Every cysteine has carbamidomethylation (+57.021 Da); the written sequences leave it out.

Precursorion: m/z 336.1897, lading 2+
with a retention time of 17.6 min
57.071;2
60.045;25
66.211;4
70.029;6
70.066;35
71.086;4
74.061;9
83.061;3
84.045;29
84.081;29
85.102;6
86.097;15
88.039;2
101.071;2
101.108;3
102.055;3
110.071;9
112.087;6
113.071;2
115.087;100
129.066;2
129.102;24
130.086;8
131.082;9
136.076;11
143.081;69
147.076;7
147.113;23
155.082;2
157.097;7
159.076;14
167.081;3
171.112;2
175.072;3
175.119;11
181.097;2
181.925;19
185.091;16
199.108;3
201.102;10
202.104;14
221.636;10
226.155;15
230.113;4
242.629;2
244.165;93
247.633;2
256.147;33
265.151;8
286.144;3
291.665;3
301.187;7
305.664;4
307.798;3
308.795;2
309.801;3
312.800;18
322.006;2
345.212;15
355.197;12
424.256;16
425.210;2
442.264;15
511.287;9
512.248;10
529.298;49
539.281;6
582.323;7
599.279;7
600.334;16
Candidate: AASPTPK
Probability correct: 0.99
Also possible: none
Protein match: Zinc finger piccolo-type domain-containing protein (EGK_11633, G7MIM0) | Order not fixed by the main ion series: none
Matched peaks:
a2: 115.087
y2: 244.165
b2: 143.081
y5: 529.298
imm P: 70.066
y5-H2O²⁺: 256.147
imm K-NH3: 84.081
imm S: 60.045
y1-H2O: 129.102
y1: 147.113
y4-H2O: 424.256
internal-SP: 185.091
y6: 600.334
y3: 345.212
y2-H2O: 226.155
y4: 442.264
internal-AS: 159.076
y4²⁺: 221.636
imm T: 74.061
internal-AS-CO: 131.082
y5-H2O: 511.287
y1-NH3: 130.086
y5²⁺: 265.151
y6-H2O: 582.323
internal-SP-CO: 157.097
b3: 230.113
imm K: 101.108
internal-PT: 199.108
y6-H2O²⁺: 291.665
internal-SP-H2O: 167.081
internal-PT-CO: 171.112
internal-PT-H2O: 181.097

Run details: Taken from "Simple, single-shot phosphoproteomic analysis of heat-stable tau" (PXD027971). The study's record names Macaca mulatta and Rattus norvegicus. The sample: material: dorsolateral prefrontal cortex; time: 7 years of age; age group: young; extract: heat-stable fraction, total lysate (unenriched). Proteolytic enzyme: trypsin. The measurements were made on Q Exactive.